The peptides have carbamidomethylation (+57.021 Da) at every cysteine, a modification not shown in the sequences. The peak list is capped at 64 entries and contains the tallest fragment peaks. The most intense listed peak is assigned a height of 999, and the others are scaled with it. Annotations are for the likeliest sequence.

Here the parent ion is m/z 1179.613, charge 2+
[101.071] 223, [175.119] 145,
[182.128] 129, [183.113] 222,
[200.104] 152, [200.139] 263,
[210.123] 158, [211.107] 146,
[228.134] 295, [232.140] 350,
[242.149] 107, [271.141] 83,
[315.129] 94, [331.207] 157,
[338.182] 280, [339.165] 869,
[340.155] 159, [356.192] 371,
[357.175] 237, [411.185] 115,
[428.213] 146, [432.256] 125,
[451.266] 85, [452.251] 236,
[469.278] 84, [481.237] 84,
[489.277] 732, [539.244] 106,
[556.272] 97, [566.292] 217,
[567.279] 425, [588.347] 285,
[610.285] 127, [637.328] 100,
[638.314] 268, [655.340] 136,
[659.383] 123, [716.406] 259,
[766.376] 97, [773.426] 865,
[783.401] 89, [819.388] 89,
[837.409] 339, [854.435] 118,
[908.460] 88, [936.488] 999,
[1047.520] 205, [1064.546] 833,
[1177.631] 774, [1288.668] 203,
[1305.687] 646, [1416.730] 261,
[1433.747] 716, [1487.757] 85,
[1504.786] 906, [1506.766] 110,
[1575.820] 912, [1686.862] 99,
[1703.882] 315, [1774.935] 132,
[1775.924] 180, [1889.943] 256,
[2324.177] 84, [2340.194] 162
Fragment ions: 101.071 [a1]; 175.119 [y1]; 200.104 [int AQ]; 200.139 [a2]; 210.123 [b2-H2O]; 211.107 [b2-NH3]; 228.134 [b2]; 232.140 [y2]; 242.149 [int QL]; 271.141 [int AQA]; 315.129 [int DAQ]; 331.207 [y3]; 338.182 [b3-H2O]; 339.165 [b3-NH3]; 356.192 [b3]; 357.175 [int QLD]; 428.213 [int QLDA]; 432.256 [y4]; 451.266 [b4-H2O]; 452.251 [b4-NH3]; 469.278 [b4]; 489.277 [y5]; 566.292 [b5-H2O]; 567.279 [b5-NH3]; 588.347 [y6]; 637.328 [b6-H2O]; 638.314 [b6-NH3]; 655.340 [b6]; 659.383 [y7]; 716.406 [y8]; 766.376 [b7-NH3]; 773.426 [y9]; 783.401 [b7]; 837.409 [b8-NH3]; 854.435 [b8]; 936.488 [y10]; 1047.520 [y11-NH3]; 1064.546 [y11]; 1177.631 [y12]; 1288.668 [y13-NH3]; 1305.687 [y13]; 1416.730 [y14-NH3]; 1433.747 [y14]; 1487.757 [y15-NH3]; 1504.786 [y15]; 1575.820 [y16]; 1686.862 [y17-NH3]; 1703.882 [y17]; 1889.943 [y19]
Rank 1: QVQLDAQAAQQLQYGGAVGTVGR
Assignment confidence: very high, 99%
Modifications: none | Calculated monoisotopic mass: 2357.2088 Da | Explained intensity: 89% | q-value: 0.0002 | Measured neutral mass: 2357.211 Da

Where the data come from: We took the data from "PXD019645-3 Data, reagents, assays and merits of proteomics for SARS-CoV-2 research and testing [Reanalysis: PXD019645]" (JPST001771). Conditions of this sample: material: cells. The peptides result from digestion with trypsin. Measurements were performed with Orbitrap Fusion Lumos as the instrument.